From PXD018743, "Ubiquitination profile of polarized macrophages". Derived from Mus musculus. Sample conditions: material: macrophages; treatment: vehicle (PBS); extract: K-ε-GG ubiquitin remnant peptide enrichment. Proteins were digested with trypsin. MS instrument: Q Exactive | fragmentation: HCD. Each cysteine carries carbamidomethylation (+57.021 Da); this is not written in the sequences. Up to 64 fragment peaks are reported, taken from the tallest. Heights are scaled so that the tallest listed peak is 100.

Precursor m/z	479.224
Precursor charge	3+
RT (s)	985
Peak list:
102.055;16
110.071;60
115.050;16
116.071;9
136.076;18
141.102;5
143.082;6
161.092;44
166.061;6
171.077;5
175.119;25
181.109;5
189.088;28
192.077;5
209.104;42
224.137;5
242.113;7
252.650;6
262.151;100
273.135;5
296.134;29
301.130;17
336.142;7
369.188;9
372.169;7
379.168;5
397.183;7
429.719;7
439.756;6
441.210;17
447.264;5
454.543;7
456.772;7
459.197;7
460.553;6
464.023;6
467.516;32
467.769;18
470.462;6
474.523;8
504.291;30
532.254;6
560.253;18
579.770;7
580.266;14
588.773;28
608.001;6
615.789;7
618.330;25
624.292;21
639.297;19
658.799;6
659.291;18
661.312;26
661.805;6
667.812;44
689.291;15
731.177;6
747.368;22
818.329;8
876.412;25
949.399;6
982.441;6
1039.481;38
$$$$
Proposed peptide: TSAHYEENK(gg)SR
How sure: very strong
Other contenders: n/a
Modified residues: a diglycine remnant of ubiquitin on K9
Elemental formula: C58H90N20O23
Calculated monoisotopic mass: 1434.6488 Da
Explained intensity: 76%
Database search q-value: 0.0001
Taxon: Mus musculus
Observed mass: 1434.650 Da
Ion assignments:
175.119: y1
262.151: y2
504.291: y3
252.650: y3^2
618.330: y4
747.368: y5
876.412: y6
1039.481: y7
588.773: y8^2
624.292: y9^2
667.812: y10^2
189.088: b2
397.183: b4
560.253: b5
689.291: b6
818.329: b7
579.770: y8-18^2
580.266: y8-17^2
615.789: y9-17^2
658.799: y10-18^2
659.291: y10-17^2
171.077: b2-18
242.113: b3-18
379.168: b4-18
336.142: b6-18^2
161.092: a2
369.188: a4
532.254: a5
181.109: int AH-28
209.104: int AH
273.135: int HY-28
296.134: int SAH
301.130: int HY
372.169: int AHY
459.197: int SAHY
102.055: Imm-E
110.071: Imm-H
136.076: Imm-Y